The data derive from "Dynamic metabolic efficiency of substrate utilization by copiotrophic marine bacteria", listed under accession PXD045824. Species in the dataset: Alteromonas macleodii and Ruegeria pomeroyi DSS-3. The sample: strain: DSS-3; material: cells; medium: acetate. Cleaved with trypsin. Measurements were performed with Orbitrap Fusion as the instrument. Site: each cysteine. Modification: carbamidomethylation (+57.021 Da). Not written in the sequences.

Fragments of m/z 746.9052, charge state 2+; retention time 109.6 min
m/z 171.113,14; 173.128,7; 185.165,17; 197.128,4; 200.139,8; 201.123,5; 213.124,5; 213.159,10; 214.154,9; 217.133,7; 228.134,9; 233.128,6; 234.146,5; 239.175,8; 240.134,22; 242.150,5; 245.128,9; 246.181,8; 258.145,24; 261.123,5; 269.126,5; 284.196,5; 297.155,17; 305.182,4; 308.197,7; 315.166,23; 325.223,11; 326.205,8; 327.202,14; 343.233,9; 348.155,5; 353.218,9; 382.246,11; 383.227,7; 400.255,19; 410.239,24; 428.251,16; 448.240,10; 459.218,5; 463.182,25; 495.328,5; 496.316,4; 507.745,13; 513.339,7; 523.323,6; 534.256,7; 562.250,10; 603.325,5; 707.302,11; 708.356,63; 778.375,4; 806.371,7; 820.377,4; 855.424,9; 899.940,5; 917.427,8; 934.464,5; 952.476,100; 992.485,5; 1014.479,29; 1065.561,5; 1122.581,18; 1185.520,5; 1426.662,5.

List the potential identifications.
IGSIGIPFPYSDVK
Confidence in the match: confident

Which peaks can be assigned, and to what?
171.113 b2; 173.128 internal-SI-CO; 201.123 internal-SI; 217.133 internal-PF-CO; 233.128 internal-PY-CO; 240.134 b3-H2O; 245.128 internal-PF; 246.181 y2; 258.145 b3; 261.123 internal-PY; 284.196 internal-IGI; 315.166 internal-GSIG; 348.155 internal-PYS; 353.218 b4-H2O; 400.255 a5; 410.239 b5-H2O; 428.251 b5; 448.240 y4; 463.182 internal-PYSD; 523.323 b6-H2O; 562.250 internal-PYSDV; 707.302 internal-PFPYSD; 708.356 y6; 855.424 y7; 934.464 y8-H2O; 952.476 y8; 1065.561 y9; 1122.581 y10
Likely interfering peptide: QIPGNMPSLTAIPPGCPFSPR, 3+, precursor 746.38. Ions: 242.150 b2; 603.325 y5; 820.377 y7; 917.427 y8; 1014.479 y9